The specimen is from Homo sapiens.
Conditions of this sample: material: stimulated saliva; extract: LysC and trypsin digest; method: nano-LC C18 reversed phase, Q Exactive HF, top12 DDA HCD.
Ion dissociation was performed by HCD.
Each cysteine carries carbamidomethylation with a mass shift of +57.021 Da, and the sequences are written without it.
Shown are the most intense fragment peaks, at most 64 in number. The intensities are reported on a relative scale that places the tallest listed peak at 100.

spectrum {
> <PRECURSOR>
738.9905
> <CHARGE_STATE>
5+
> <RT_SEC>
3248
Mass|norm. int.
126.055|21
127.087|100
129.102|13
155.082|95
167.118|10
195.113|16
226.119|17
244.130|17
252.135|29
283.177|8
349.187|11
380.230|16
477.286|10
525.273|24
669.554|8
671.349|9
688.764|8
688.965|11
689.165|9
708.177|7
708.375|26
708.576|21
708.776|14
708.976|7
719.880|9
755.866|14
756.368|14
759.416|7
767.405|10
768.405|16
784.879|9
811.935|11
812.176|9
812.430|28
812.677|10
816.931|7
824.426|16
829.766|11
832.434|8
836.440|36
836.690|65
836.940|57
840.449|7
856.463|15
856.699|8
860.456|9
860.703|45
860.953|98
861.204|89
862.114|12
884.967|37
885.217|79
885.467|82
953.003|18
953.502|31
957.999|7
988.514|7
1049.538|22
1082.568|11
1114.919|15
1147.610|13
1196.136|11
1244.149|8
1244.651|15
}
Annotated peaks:
ion	m/z
a2	127.087
b2	155.082
b19-H2O(2+)	884.967
y20(2+) M+1	953.502
b3	252.135
y37(5+) M+1	708.375
y11(2+)	525.273
y11	1049.538
y37(5+) M+2	708.576
y20(2+)	953.003
y9	824.426
internal PPGK	380.230
y35(3+)	1114.919
y26(2+) M+1	1244.651
y37(5+) M+3	708.776
y1-H2O	129.102
y27(3+)	862.114
y34(3+)	1082.568
y26(3+)	829.766
b4	349.187
y17(2+)	811.935
y36(5+) M+1	688.965
y8	767.405
internal PPPGK	477.286
y36(5+) M+2	689.165
b21(3+)	671.349
y36(5+)	688.764
internal PGK	283.177
y26(2+)	1244.149
y18(2+)	840.449
y37(5+)	708.177
y31(3+)	988.514
Putative IDs: {"GPPPPPGKPQGPPPQGGN[+0.9840]KPQGPPPPGKPQGPPPQGGSK": 0.35, "GPPPPPGKPQGPPPQ[+0.9840]GGNKPQGPPPPGKPQGPPPQGGSK": 0.25, "GPPPPPGKPQ[+0.9840]GPPPQGGNKPQGPPPPGKPQGPPPQGGSK": 0.15, "GPPPPPGKPQGPPPQGGNKPQ[+0.9840]GPPPPGKPQGPPPQGGSK": 0.10, "another sequence or form": 0.15}
Too few site-determining ions to place the modification firmly.
Protein: Basic salivary proline-rich protein 2 (PRB2, P02812)
Observed mass: 3689.916 Da